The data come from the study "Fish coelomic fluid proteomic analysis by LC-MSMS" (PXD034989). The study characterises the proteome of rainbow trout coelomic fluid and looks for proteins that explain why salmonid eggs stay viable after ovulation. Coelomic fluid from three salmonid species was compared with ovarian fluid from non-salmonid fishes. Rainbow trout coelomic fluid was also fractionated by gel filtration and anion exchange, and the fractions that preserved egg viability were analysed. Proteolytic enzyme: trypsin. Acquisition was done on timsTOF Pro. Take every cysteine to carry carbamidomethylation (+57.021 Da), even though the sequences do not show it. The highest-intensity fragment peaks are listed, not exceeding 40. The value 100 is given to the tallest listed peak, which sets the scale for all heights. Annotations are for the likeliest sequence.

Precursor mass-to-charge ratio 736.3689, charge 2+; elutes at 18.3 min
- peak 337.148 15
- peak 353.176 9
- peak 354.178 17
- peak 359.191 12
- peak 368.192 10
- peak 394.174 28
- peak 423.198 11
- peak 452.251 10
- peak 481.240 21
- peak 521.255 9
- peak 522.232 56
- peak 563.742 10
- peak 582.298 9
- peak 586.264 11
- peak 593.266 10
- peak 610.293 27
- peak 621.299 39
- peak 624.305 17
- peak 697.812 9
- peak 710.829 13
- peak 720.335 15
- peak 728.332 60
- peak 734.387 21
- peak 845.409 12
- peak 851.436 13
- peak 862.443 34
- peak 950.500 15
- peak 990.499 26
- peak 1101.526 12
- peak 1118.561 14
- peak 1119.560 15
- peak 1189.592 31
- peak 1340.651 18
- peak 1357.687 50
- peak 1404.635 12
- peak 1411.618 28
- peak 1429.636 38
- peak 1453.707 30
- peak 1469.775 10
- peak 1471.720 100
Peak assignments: 394.17: y3 | 522.23: y4 | 621.30: y5 | 734.39: y6 | 862.44: y7 | 990.50: y8 | 1118.56: y9 | 1189.59: y10 | 1357.69: y12 | 354.18: b4 | 610.29: b6 | 851.44: b8 | 950.50: b9 | 845.41: y7-NH3 | 1101.53: y9-NH3 | 1340.65: y12-NH3 | 337.15: b4-NH3 | 593.27: b6-NH3 | 720.34: b7-H2O | 582.30: a6 | 1471.72: prec | 368.19: int PAAQ | 624.31: int PAAQQQ | 1119.56: y9 iso1
Matches:
1. NPAAQQQLVQSCK, probability 0.99
Formula: C60H102N20O21S; Precursor error: -1.1 ppm; Backbone bonds with an ion: 9 of 12; Precursor neutral mass: 1470.723 Da; Residues whose order the peaks leave open: P2-A3, S11-K13